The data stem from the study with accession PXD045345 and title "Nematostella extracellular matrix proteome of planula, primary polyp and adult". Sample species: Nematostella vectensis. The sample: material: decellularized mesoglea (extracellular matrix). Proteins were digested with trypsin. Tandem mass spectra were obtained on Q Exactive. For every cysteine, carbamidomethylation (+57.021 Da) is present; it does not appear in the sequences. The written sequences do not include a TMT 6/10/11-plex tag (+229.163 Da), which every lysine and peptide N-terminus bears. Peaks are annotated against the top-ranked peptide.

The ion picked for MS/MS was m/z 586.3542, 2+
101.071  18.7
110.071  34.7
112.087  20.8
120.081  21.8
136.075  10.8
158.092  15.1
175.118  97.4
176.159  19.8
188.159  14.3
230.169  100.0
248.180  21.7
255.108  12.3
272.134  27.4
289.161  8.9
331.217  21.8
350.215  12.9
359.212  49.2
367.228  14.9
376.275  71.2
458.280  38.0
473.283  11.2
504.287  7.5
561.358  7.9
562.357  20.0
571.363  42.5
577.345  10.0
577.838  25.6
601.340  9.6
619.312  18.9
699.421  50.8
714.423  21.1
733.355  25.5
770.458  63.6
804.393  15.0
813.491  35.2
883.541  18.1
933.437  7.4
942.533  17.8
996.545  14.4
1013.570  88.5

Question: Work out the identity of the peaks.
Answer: 101.071: immonium Q, 112.087: immonium R-NH3, 158.092: y1-NH3, 175.118: y1, 230.169: intact tag, 272.134: y2-NH3, 289.161: y2, 331.217: a1, 359.212: b1, 458.280: b2, 473.283: y4, 571.363: b3, 577.345: precursor-H2O++, 577.838: precursor-NH3++, 601.340: y5, 699.421: b4, 714.423: y6, 770.458: b5, 813.491: y7, 883.541: b6

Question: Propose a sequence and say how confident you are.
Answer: {"EVLQALNR": "high, 99%"}

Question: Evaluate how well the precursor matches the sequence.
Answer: Referenced to the computed m/z of 586.3535, the error is +1.3 ppm.

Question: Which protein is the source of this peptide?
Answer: Coiled-coil domain-containing protein 81 (NEMVEDRAFT_v1g168814, A7SC01), residues 129 to 136.